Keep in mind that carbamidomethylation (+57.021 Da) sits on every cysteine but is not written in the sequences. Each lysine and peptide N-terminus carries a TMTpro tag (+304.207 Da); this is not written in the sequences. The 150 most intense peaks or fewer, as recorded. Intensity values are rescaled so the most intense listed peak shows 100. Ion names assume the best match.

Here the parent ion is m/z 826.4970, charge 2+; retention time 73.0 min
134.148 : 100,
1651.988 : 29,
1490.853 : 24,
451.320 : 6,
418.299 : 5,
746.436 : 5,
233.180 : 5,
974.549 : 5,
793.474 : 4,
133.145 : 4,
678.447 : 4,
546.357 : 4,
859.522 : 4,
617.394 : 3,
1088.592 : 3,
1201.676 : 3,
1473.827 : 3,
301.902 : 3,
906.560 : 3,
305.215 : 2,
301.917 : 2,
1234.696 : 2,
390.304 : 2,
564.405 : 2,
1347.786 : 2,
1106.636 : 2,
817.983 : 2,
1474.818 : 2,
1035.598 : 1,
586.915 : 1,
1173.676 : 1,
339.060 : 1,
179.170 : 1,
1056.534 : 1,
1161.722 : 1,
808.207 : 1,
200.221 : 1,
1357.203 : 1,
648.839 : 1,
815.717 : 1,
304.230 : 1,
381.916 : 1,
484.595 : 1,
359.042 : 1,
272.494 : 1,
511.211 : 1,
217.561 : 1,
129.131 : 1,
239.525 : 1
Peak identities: y1 451.320; y2 564.405; y3 678.447; y4 793.474; y5 906.560; y6 1035.598; y7 1106.636; y8 1234.696; b1 418.299; b2 546.357; b3 617.394; b4 746.436; b5 859.522; b6 974.549; b7 1088.592; b8 1201.676; a1 390.304; a8 1173.676; precursor-NH3++ 817.983; precursor 1651.988; tag ion 305.215; reporter ion 129.131; reporter ion 133.145; reporter ion 134.148
Call: LQAEIDNIK (99%)
Modifications: only the fixed ones
Formula: C61[13C]14H128N14[15N]4O22
Order not shown by the fragments: none

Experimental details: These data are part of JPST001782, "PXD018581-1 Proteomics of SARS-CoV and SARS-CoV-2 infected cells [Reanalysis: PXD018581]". Conditions of this sample: organism: Homo sapiens; strain: H1299; material: cells. The protein sample was treated with trypsin for digestion. The data come from Q Exactive HF-X.